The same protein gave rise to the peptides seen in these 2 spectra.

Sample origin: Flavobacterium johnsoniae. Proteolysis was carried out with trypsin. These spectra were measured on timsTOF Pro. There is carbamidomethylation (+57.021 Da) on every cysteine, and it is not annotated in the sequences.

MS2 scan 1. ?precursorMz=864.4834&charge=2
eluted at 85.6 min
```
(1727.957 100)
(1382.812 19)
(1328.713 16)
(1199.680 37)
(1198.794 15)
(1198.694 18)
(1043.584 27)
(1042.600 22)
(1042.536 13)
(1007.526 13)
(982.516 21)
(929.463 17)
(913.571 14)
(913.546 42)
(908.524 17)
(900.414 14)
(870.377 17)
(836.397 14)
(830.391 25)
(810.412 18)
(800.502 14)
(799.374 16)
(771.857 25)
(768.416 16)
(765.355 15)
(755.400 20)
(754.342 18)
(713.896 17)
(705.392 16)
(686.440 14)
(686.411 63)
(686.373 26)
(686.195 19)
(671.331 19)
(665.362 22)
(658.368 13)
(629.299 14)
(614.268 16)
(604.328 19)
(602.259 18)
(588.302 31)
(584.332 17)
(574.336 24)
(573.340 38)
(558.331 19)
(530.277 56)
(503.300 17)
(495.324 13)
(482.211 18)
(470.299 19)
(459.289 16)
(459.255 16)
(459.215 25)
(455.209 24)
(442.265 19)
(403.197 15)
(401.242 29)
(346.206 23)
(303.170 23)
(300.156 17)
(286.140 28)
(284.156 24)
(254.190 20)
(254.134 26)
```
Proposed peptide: TSLVEGVENILNLQAK - 99%
Fragment annotation: 284.156 b3-H2O, 286.140 internal VEG, 346.206 y3, 401.242 b4, 442.265 y4-NH3, 459.289 y4, 530.277 b5, 573.340 y5, 686.373 b7, 686.411 y6, 705.392 y13-NH3²⁺, 713.896 y13²⁺, 913.546 y8, 929.463 b9, 1042.536 b10, 1042.600 y9, 1198.694 y11, 1727.957 precursor

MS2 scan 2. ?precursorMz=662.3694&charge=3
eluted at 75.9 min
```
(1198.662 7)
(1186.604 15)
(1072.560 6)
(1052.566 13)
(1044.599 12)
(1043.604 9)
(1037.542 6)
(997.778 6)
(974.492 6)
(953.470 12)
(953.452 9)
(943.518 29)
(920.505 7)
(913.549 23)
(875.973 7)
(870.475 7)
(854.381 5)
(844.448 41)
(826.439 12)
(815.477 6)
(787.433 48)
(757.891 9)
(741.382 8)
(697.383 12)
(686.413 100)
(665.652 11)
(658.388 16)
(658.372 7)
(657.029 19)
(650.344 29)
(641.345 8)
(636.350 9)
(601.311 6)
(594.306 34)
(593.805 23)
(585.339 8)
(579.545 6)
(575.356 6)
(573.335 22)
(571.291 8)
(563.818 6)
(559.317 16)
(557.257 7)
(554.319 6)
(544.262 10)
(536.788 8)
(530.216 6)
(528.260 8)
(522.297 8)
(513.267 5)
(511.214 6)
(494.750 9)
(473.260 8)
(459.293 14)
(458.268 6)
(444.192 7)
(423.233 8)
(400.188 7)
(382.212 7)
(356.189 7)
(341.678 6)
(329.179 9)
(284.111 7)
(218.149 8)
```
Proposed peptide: TRTSLVEGVENILNLQAK - 99%
Fragment annotation: 218.149 y2, 329.179 y3-NH3, 356.189 internal NLQ, 458.268 internal RTSL, 459.293 y4, 536.788 b10²⁺, 559.317 b5, 573.335 y5, 593.805 b11²⁺, 594.306 b11²⁺ M+1, 641.345 b12-H2O²⁺, 650.344 b12²⁺, 658.388 b6, 686.413 y6, 787.433 b7, 826.439 b8-H2O, 844.448 b8, 875.973 b16-NH3²⁺, 913.549 y8, 943.518 b9, 1072.560 b10, 1186.604 b11, 1198.662 y11

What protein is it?
Ferritin (SAMN05444388_109126, A0A1M5S586).

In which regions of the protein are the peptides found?
TRTSLVEGVENILNLQAK (7-24), TSLVEGVENILNLQAK (9-24).

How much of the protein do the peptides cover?
A total of 18 of 172 residues (10%).